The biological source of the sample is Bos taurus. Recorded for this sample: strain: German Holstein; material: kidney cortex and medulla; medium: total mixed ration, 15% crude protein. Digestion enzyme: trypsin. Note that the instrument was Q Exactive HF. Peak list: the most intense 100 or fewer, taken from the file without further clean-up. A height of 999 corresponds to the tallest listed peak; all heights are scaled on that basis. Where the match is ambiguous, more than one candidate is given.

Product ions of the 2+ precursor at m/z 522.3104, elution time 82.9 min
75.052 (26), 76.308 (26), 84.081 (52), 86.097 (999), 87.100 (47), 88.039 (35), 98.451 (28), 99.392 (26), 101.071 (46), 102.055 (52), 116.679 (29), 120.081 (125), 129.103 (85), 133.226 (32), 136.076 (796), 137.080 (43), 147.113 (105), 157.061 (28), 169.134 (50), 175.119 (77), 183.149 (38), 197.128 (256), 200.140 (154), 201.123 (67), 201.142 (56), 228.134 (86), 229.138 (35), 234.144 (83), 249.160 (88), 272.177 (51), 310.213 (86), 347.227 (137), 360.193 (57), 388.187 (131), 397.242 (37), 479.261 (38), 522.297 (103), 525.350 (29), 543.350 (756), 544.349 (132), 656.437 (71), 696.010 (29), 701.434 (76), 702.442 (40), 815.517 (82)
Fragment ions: 147.113 -> y1 | 234.144 -> y2 | 347.227 -> y3 | 543.350 -> y5 | 272.177 -> y5^2 | 656.437 -> y6 | 388.187 -> b3 | 129.103 -> y1-H2O | 197.128 -> a2 | 360.193 -> a3 | 201.123 -> LS internal | 310.213 -> LPV internal | 397.242 -> PVLS internal | 84.081 -> imm(K-NH3) | 86.097 -> imm(L/I) | 101.071 -> imm(Q) | 136.076 -> imm(Y) | 87.100 -> imm(L/I) M+1 | 137.080 -> imm(Y) M+1 | 544.349 -> y5 M+1
Plausible peptides: {"[-17.0265]-QLYLPVLSK": "99%"}
Chemical formula: C51H82N10O13
Theoretical neutral mass: 1042.6063 Da
Error: -0.0 ppm
Share of listed intensity explained: 74%
Backbone bonds with an ion: 5 of 8
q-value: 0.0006
Protein match: Exportin-1 (XPO1, E1BE98)
Location: 407-415
Species: Bos taurus
Observed mass: 1042.606 Da
Order not fixed by the main ion series: Q1-Y3, P5-V6